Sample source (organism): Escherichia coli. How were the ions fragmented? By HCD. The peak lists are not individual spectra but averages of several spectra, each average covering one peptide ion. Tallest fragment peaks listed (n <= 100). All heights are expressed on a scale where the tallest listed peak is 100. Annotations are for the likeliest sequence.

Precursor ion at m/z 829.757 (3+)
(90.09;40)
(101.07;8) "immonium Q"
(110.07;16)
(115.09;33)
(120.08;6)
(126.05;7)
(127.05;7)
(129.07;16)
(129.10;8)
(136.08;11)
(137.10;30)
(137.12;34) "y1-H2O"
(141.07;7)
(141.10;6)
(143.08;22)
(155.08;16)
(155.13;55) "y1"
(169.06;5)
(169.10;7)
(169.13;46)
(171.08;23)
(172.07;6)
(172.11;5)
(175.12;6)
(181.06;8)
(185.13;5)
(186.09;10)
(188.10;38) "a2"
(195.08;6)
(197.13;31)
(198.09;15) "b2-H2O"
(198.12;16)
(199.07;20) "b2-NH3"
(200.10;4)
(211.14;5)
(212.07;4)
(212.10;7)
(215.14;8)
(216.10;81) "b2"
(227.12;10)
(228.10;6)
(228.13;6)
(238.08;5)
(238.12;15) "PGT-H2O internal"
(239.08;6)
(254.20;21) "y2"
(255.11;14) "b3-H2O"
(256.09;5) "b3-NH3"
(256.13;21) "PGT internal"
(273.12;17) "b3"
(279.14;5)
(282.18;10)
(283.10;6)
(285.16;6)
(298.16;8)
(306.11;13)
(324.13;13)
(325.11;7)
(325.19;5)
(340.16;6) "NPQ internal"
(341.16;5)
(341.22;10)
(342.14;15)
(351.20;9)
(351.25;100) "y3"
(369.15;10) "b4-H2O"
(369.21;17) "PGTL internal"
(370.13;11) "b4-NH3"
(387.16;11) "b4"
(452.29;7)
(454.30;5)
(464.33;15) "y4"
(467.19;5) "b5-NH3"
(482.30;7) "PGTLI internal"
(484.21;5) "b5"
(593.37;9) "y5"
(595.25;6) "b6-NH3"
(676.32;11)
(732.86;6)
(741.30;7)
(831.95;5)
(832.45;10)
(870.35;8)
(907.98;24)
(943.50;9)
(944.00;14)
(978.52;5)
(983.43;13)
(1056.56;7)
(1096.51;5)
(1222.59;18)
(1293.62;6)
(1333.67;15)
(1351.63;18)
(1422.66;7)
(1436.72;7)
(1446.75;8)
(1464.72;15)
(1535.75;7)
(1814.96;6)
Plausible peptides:
1. NTGNPQAPGTLIGASRDEDELPVK[Label:13C(6)15N(2)], probability 90%
Elemental formula: C98[13C]6H171N29[15N]2O39
Monoisotopic mass: 2486.2492 Da
Share of listed intensity explained: 40%
Source protein: Bifunctional aspartokinase/homoserine dehydrogenase 1 (thrA, P00561)